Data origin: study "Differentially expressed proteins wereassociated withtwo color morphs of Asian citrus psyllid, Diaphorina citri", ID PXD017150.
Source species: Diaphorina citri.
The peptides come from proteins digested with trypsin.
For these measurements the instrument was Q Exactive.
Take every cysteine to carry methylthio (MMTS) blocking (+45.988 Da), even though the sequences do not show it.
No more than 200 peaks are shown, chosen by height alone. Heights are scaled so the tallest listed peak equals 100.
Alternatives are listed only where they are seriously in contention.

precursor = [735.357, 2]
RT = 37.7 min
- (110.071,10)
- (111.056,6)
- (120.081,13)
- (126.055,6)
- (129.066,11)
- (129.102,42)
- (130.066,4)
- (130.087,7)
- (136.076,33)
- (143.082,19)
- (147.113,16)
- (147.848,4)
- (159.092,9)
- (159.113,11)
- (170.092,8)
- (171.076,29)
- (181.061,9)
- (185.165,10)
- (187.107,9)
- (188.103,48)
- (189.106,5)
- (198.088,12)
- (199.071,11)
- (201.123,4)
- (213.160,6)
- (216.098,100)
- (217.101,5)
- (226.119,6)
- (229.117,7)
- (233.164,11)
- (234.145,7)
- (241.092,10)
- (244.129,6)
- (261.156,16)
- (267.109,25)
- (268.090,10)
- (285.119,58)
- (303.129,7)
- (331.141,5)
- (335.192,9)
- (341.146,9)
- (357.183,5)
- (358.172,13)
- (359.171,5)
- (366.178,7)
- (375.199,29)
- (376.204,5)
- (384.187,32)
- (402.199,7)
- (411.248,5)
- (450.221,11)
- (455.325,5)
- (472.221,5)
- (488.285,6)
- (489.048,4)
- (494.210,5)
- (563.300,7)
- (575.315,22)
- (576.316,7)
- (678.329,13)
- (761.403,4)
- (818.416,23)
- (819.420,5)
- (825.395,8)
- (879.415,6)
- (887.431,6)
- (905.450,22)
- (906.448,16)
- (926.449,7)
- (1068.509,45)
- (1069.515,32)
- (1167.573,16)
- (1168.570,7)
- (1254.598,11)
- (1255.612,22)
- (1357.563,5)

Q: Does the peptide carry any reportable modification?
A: The answer is no.

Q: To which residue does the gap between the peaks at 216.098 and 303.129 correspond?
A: With a residue mass of 87.032, serine (S) matches the gap of 87.031.

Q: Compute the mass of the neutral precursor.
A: Neutral mass = 2 × (m/z − 1.00728) = 1468.699 Da.

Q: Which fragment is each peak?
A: 147.11 -> y(1), 261.16 -> y(2), 375.20 -> y(3), 488.29 -> y(4), 575.32 -> y(5), 761.40 -> y(6), 818.42 -> y(7), 905.45 -> y(8), 1068.51 -> y(9), 1167.57 -> y(10), 1254.60 -> y(11), 678.33 -> y(12)^2+, 216.10 -> b(2), 303.13 -> b(3), 402.20 -> b(4), 129.10 -> y(1)-H2O, 130.09 -> y(1)-NH3, 244.13 -> y(2)-NH3, 358.17 -> y(3)-NH3, 887.43 -> y(8)-H2O, 198.09 -> b(2)-H2O, 199.07 -> b(2)-NH3, 285.12 -> b(3)-H2O, 384.19 -> b(4)-H2O, 188.10 -> a(2), 159.11 -> int(SV-CO), 187.11 -> int(SV), 201.12 -> int(SI), 331.14 -> int(SGW), 136.08 -> immonium Y, 159.09 -> immonium W, 189.11 -> a(2) M+1, 217.10 -> b(2) M+1, 376.20 -> y(3) M+1, 576.32 -> y(5) M+1, 819.42 -> y(7) M+1, 906.45 -> y(8) M+1, 1069.52 -> y(9) M+1, 1168.57 -> y(10) M+1

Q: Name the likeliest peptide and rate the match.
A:
- NTSVYSGWSINNK	99%

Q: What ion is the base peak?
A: Ion b(2) is the peak at m/z 216.098: the first 2 residues (NT), charge 1+.

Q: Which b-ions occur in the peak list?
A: b2, b3 and b4.

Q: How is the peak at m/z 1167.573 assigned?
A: m/z 1167.573 is due to y(10), that is, the last 10 residues (VYSGWSINNK), charge 1+.